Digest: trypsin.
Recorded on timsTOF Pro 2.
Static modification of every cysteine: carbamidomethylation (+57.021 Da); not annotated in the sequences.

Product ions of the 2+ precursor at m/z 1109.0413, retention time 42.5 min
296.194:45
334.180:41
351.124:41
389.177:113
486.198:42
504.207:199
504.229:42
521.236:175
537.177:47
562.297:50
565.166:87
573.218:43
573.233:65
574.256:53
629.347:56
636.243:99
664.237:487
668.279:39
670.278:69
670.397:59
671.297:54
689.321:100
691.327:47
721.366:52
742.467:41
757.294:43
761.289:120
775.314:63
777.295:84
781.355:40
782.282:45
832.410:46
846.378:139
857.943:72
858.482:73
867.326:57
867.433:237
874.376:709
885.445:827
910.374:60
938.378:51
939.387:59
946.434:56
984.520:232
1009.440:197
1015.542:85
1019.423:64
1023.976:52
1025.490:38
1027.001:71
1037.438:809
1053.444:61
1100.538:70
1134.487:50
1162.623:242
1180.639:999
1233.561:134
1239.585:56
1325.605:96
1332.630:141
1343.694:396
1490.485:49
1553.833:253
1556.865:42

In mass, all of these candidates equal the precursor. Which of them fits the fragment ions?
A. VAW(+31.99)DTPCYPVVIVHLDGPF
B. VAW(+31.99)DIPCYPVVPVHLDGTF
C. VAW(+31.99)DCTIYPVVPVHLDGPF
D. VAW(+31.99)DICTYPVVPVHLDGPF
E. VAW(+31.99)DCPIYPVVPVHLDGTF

Option E. Looking at matched b and y ions, we get 3 for A, 13 for B, 5 for C, 3 for D and 16 for E.

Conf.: very likely, 85%
Identified fragments: {"int(PVV)": 296.194, "b(3)": 389.177, "b(4)-18": 486.198, "b(4)": 504.207, "int(PVHLD)": 562.297, "int(AW(+31.99)DC)": 565.166, "a(5)": 636.243, "b(5)": 664.237, "y(6)": 689.321, "b(6)": 761.289, "a(7)": 846.378, "y(8)-18": 867.433, "b(7)": 874.376, "y(8)": 885.445, "y(9)": 984.520, "a(8)": 1009.440, "b(8)-18": 1019.423, "y(17)^2+": 1023.976, "b(8)": 1037.438, "b(9)": 1134.487, "y(11)-18": 1162.623, "y(11)": 1180.639, "b(10)": 1233.561, "b(11)": 1332.630, "y(12)": 1343.694, "y(14)": 1553.833}